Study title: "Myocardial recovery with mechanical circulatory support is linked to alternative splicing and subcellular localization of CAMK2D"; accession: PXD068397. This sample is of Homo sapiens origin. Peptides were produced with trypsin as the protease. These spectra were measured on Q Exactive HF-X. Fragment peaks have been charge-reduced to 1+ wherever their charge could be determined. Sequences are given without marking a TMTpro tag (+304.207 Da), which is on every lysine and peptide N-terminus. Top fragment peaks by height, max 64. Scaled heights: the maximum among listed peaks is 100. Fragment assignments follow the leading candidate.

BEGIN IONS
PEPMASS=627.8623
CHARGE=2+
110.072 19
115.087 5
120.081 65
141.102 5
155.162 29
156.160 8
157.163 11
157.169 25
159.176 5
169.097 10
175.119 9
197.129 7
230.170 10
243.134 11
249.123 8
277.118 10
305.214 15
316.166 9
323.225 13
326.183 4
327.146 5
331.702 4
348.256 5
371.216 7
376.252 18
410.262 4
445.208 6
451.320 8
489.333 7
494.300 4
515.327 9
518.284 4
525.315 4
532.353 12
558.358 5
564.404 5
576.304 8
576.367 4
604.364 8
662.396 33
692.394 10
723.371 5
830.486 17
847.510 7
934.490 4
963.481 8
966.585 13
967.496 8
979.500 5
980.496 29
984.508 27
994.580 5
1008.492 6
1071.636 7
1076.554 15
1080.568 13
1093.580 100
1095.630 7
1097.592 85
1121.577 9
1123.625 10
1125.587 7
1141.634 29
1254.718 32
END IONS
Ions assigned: 576.304 y5, 723.371 y6, 376.252 b1, 532.353 b2, 847.510 b5, 994.580 b6, 1123.625 b7, 243.134 y2-H2O, 515.327 b2-NH3, 662.396 b3-NH3, 830.486 b5-NH3, 348.256 a1, 966.585 a6, 1095.630 a7, 1254.718 precursor, 316.166 internal-FPA, 445.208 internal-PAFE, 120.081 Imm-F, 305.214 whole tag
First choice: ARFPAFEL
P(correct): 0.98
Mods: only the fixed ones
Elemental formula: C54[13C]7H92N12[15N]2O14
Calculated mass: 1253.7093 Da
Explained intensity: 32%